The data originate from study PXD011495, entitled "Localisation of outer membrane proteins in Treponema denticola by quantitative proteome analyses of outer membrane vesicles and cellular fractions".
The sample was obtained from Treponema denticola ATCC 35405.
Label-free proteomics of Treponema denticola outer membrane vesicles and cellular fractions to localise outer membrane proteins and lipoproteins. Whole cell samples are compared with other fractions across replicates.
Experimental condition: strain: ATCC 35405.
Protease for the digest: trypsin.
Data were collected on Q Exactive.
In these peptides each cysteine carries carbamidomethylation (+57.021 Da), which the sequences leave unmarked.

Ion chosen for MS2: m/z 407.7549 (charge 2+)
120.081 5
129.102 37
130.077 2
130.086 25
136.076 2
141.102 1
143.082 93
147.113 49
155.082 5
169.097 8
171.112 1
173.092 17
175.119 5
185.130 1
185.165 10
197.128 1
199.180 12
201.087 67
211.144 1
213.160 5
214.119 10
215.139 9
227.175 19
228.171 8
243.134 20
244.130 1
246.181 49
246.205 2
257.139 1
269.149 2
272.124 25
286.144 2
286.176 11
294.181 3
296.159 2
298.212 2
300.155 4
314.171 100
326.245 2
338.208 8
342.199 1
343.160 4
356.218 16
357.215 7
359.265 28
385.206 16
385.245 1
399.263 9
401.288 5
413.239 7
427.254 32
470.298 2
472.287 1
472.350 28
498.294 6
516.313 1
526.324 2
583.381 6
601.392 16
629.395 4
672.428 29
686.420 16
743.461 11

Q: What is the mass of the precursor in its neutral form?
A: 813.495 Da, i.e. (m/z − 1.00728) × 2.

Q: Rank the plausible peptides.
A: AAAEILVK (near certain)

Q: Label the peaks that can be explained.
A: int(AEI) (314.17), b2 (143.08), y1 (147.11), y2 (246.18), y1-H2O (129.10), int(AEIL) (427.25), y6 (672.43), y3 (359.27), y4 (472.35), y1-NH3 (130.09), int(AAE) (272.12), int(AAEI) (385.21), y5 (601.39), int(EIL) (356.22), y7 (743.46), b3 (214.12), y2-H2O (228.17), int(EIL-H2O) (338.21), y5-H2O (583.38), b4 (343.16), int(AEI-H2O) (296.16), int(ILV) (326.25)